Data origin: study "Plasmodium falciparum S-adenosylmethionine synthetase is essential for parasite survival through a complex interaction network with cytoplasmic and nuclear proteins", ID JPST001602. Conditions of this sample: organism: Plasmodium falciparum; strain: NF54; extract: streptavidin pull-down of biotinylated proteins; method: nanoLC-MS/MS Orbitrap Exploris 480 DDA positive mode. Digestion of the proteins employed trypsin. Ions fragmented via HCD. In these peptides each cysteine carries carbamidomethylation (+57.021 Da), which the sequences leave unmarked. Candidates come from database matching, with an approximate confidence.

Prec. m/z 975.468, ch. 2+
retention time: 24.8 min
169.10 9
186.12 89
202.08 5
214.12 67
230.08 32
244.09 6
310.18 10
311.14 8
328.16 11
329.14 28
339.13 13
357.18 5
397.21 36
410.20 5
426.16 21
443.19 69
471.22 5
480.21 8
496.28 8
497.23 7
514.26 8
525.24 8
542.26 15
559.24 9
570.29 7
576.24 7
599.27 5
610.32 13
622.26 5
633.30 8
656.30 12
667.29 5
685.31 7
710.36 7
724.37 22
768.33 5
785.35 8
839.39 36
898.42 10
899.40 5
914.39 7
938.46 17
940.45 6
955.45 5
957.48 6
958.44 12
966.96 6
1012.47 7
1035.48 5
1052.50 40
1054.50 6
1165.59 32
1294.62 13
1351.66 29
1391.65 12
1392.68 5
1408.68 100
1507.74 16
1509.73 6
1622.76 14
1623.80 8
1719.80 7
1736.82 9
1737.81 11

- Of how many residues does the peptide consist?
  Peptide length = 18 residues.

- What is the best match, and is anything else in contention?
  NVNDVGGEINVDNNVSYK (confident, 99%)

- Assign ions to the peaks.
  1408.68 is y13, 186.12 is a2, 443.19 is b4, 214.12 is b2, 1052.50 is y9, 839.39 is y7, 397.21 is y3, 1165.59 is y10, 230.08 is internal ND, 1351.66 is y12, 329.14 is internal VND, 724.37 is y6, 426.16 is b4-NH3, 938.46 is y8, 1507.74 is y14, 542.26 is b5, 1622.76 is y15, 610.32 is y5, 1294.62 is y11, 656.30 is b7, 1391.65 is y13-NH3, 328.16 is b3, 898.42 is b9, 310.18 is y2, 1736.82 is y16, 496.28 is y4, 785.35 is b8, 514.26 is a5, 525.24 is b5-NH3, 311.14 is b3-NH3, 1012.47 is b10, 1719.80 is y16-NH3, 966.96 is precursor-NH3^2+, 244.09 is internal GGE, 599.27 is b6, 1035.48 is y9-NH3, 357.18 is internal EIN, 202.08 is internal ND-CO

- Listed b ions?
  b2, b3, b4, b5, b6, b7, b8, b9 and b10.

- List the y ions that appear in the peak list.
  y2, y3, y4, y5, y6, y7, y8, y9, y10, y11, y12, y13, y14, y15 and y16.